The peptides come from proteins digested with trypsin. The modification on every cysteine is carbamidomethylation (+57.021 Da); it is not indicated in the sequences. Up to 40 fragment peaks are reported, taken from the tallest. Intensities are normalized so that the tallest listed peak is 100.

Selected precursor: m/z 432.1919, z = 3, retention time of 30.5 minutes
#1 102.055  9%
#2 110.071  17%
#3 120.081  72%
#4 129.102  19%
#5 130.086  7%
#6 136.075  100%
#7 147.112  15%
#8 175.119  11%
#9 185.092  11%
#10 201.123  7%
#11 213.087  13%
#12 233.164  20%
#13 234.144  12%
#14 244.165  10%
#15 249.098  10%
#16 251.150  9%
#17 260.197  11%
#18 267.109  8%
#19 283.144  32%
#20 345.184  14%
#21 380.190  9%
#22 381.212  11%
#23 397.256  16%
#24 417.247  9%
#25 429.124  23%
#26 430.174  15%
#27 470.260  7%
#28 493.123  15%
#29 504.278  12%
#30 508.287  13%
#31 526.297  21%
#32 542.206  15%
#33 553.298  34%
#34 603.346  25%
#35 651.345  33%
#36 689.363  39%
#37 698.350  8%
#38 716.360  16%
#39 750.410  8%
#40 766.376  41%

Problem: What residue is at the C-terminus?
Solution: Lysine, written K.

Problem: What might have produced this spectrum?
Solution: M[Oxidation]DDDIYEHLK, almost certain

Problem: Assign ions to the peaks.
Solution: y1 147.112 | y2 260.197 | y3 397.256 | y4 526.297 | y5 689.363 | y5²⁺ 345.184 | b4 493.123 | y1-H2O 129.102 | y1-NH3 130.086 | y4-H2O 508.287 | b4-CH4SO 429.124 | b5-CH4SO 542.206 | internal EHL 380.190 | internal YEH 430.174 | immonium E 102.055 | immonium H 110.071 | immonium Y 136.075

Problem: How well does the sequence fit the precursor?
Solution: The calculated value is m/z 432.1922, and the resulting error is -0.7 ppm.